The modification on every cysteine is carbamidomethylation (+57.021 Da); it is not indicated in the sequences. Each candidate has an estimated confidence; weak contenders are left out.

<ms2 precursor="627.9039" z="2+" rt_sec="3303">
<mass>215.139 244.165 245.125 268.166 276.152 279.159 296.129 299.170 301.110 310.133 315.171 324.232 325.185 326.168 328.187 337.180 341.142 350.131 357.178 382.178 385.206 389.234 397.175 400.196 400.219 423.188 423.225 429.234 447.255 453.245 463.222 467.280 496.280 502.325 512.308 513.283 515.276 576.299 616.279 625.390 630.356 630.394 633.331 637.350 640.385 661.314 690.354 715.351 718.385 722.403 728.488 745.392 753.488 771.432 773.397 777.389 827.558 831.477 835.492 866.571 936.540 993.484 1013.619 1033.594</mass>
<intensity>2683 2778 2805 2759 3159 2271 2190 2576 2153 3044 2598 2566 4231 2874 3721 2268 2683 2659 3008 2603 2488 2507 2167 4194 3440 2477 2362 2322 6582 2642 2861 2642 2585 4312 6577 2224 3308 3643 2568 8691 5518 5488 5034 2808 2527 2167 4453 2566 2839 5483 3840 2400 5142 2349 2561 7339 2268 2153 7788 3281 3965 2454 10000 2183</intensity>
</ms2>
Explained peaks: {"y2 +EK": 276.152, "y3 +L": 389.234, "y4 +L": 502.325, "y6 +LL": 728.488, "y7 +V": 827.558, "y9 +AD": 1013.619, "b7": 753.488, "b8 +L": 866.571}
Peptide: KIADVLLLLEK, 99%
PTMs: none | Formula: C59H107N13O16 | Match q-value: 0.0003

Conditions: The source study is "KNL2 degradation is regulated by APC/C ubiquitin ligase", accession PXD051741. The sample analysed here came from Arabidopsis thaliana. Conditions of this sample: extract: IgG bead affinity purification, in-gel tryptic digest. Peptides were generated by digestion with trypsin. What were the spectra measured on? maXis.